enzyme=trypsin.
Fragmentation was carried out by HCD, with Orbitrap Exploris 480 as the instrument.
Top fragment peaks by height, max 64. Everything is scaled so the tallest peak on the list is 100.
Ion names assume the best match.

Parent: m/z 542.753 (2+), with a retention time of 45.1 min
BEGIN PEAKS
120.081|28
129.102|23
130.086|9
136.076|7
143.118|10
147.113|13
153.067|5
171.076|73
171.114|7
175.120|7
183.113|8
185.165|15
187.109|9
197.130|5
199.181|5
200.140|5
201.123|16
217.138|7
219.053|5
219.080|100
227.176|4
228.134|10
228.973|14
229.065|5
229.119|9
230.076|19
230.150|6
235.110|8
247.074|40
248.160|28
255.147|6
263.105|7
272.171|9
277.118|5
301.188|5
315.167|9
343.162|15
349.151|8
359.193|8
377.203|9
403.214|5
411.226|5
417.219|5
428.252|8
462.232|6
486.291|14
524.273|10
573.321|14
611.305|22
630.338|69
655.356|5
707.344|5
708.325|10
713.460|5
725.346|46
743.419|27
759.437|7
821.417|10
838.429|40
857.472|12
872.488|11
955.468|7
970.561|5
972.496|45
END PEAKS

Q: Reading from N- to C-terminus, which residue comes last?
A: Lysine, written K.

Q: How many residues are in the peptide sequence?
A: Peptide length = 9 residues.

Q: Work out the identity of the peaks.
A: 147.11 (y1 +K) | 248.16 (y2 +T) | 377.20 (y3 +E) | 524.27 (y4 +F) | 611.31 (y5 +S) | 725.35 (y6 +N) | 838.43 (y7 +L) | 247.07 (b2 +DM) | 129.10 (y1-H2O) | 130.09 (y1-NH3) | 230.15 (y2-H2O) | 359.19 (y3-H2O) | 708.33 (y6-NH3) | 229.07 (b2-H2O) | 219.08 (a2) | 315.17 (internal LNS) | 349.15 (internal NSF) | 462.23 (internal LNSF) | 120.08 (imm(F))

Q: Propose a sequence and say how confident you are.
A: DMLNSFETK, 99%